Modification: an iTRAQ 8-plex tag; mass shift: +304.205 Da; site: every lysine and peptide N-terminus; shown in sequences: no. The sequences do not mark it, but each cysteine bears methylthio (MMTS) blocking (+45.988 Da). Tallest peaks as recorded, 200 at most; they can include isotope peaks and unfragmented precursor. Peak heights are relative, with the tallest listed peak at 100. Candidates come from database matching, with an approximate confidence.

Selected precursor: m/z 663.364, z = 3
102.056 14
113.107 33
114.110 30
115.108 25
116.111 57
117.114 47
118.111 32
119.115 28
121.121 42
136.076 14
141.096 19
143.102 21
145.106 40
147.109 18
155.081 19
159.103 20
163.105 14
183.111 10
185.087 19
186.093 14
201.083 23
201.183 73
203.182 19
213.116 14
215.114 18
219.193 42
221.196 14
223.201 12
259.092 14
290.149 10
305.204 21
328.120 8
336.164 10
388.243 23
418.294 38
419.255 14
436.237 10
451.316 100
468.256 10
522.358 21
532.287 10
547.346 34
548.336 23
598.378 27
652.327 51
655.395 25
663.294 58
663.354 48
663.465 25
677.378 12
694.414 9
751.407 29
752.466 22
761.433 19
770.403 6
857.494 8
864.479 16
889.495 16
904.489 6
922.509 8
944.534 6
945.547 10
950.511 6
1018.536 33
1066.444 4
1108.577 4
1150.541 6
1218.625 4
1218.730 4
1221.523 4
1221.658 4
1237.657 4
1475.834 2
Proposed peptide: TMDVIAEGDPGFK - fairly confident
Modifications: only the fixed ones
Chemical formula: C74[13C]14H142N20[15N]2O27S
Calculated mass: 1987.0546 Da
Cleavages seen: 7 of 12
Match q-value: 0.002
Source protein: Protein FAM114A2 (FAM114A2, Q9NRY5)
Observed mass: 1987.070 Da
Assigned peaks:
- y1, 451.316
- y2, 598.378
- y3, 655.395
- y4, 752.466
- y9, 1237.657
- b3, 652.327
- b4, 751.407
- b5, 864.479
- parent+++, 663.354
- immonium E, 102.056
- tag reporter, 113.107
- tag reporter, 114.110
- tag reporter, 115.108
- tag reporter, 116.111
- tag reporter, 117.114
- tag reporter, 118.111
- tag reporter, 119.115
- tag reporter, 121.121

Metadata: Origin (species): Homo sapiens. Experimental condition: strain: Calu-3; material: cells. Proteins were subjected to digestion with trypsin. Analysis was carried out on TripleTOF 5600.